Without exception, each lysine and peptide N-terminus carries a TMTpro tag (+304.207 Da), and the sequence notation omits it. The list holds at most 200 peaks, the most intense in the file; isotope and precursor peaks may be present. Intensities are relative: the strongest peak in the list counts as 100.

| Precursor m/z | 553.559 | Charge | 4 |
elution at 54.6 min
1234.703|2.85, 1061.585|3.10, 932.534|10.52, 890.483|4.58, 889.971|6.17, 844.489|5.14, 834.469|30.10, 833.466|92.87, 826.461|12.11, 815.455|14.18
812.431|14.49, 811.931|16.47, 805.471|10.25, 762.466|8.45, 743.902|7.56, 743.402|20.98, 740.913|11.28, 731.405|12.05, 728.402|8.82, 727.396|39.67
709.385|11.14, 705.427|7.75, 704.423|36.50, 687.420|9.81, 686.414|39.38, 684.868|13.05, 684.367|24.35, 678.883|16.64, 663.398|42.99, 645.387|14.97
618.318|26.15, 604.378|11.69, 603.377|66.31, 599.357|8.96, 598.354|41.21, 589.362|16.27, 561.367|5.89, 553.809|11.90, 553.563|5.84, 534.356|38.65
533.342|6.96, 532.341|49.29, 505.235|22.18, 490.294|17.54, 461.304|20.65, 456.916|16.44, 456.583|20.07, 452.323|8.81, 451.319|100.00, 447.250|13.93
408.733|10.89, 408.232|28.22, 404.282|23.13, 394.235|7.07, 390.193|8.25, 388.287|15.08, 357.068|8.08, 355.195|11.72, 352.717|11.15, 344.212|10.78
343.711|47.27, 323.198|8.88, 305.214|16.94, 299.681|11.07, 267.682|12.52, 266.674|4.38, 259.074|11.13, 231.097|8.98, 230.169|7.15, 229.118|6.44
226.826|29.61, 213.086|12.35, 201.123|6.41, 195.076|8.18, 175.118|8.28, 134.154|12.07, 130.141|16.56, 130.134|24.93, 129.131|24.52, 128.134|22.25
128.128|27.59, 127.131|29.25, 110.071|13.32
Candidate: QGVHELRNEILLSNER - 0.99
PTMs: only the fixed ones
Theoretical neutral mass: 2210.2092 Da
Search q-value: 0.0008
Source protein: SigmaB regulation protein RsbU (rsbU, Q6MQB5)
Location: 254-269
Protein's organism: Bdellovibrio bacteriovorus
Measured neutral mass: 2210.207 Da
Order taken from the database: L6-E9, S13-E15
Fragment matches: 175.118 y(1); 505.235 y(4); 618.318 y(5); 731.405 y(6); 844.489 y(7); 678.883 y(11)(2+); 743.402 y(12)(2+); 811.931 y(13)(2+); 889.971 y(15)(2+); 490.294 b(2); 589.362 b(3); 684.367 b(9)(2+); 456.583 b(9)(3+); 740.913 b(10)(2+); 709.385 b(4)-17; 355.195 b(4)-17(2+); 561.367 a(3); 553.563 precursor(4+); 110.071 Imm-H; 305.214 intact tag; 127.131 reporter ion; 128.128 reporter ion; 128.134 reporter ion; 129.131 reporter ion; 130.134 reporter ion; 130.141 reporter ion; 134.154 reporter ion; 456.916 b(9)(3+) 13C; 553.809 precursor(4+) 13C; 684.868 b(9)(2+) 13C; 743.902 y(12)(2+) 13C; 812.431 y(13)(2+) 13C
Further peaks fit a co-eluting peptide: VGAATEVEM[Oxidation]K (3+, m/z 553.65): 451.319 y(1); 461.304 b(2); 532.341 b(3); 598.354 y(2); 603.377 b(4); 704.423 b(5); 727.396 y(3); 826.461 y(4); 833.466 b(6); 932.534 b(7)

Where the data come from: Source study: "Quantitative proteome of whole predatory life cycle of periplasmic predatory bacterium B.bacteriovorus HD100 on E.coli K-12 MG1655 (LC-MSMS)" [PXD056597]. Organism(s): Bdellovibrio bacteriovorus HD100. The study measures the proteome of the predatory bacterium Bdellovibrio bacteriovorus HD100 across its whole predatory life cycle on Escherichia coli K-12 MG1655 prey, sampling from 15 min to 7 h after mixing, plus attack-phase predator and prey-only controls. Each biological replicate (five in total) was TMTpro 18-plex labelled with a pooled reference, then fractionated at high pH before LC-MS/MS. Sample details: strain: HD100 and K-12 MG1655; material: cell pellet; genotype: wild type; medium: Ca/HEPES buffer. Cleaved with trypsin. Source instrument: Orbitrap Fusion Lumos.